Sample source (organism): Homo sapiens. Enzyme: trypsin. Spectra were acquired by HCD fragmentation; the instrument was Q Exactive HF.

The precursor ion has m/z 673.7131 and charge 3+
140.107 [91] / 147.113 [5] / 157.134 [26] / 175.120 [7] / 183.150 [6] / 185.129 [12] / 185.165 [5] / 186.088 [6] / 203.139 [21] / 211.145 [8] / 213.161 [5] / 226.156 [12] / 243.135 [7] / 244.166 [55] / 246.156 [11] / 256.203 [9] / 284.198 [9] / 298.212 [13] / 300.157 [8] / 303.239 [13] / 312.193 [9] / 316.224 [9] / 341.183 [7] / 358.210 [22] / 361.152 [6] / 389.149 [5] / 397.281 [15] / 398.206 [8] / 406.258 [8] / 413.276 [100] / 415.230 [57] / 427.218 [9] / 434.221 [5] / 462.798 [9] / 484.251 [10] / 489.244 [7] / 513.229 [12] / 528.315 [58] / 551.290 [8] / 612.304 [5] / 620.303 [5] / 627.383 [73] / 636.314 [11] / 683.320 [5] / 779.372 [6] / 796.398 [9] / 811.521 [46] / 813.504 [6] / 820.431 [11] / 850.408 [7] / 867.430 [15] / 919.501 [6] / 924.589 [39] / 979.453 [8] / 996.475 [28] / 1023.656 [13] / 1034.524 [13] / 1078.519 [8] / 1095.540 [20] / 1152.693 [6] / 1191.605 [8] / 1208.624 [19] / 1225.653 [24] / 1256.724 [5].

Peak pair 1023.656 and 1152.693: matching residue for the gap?
Between the peaks lies a gap of 129.037, matching glutamate (E), for which the residue mass is 129.043.

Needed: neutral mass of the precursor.
Neutral mass: 2018.117 Da; formula: (m/z − 1.00728) × 3.

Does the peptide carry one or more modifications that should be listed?
Yes. Present: propionylation on K13.

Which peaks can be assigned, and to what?
147.113 is y1 | 157.134 is a2 | 185.129 is b2 | 185.165 is internal VL-CO | 186.088 is internal GQ | 213.161 is internal VL | 226.156 is y2-H2O | 244.166 is y2 | 256.203 is internal K[+56.0262]V-CO | 284.198 is internal K[+56.0262]V | 298.212 is internal LK[+56.0262] | 300.157 is internal AEV | 341.183 is y3-NH3 | 358.210 is y3 | 397.281 is internal VLK[+56.0262] | 398.206 is y4-NH3 | 406.258 is y7^2 | 415.230 is y4 | 462.798 is y8^2 | 484.251 is b5 | 513.229 is internal PTNAE | 528.315 is y5 | 627.383 is y6 | 779.372 is b8-NH3 | 796.398 is b8 | 850.408 is b9-NH3 | 867.430 is b9 | 924.589 is y8 | 979.453 is b10-NH3 | 996.475 is b10 | 1023.656 is y9 | 1078.519 is b11-NH3 | 1095.540 is b11 | 1152.693 is y10 | 1191.605 is b12-NH3 | 1208.624 is b12

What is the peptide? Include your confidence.
ALGQNPTNAEVLK[+56.0262]VLGNPK
Assignment confidence: fairly high, 90%
Next best: -

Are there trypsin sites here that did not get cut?
No.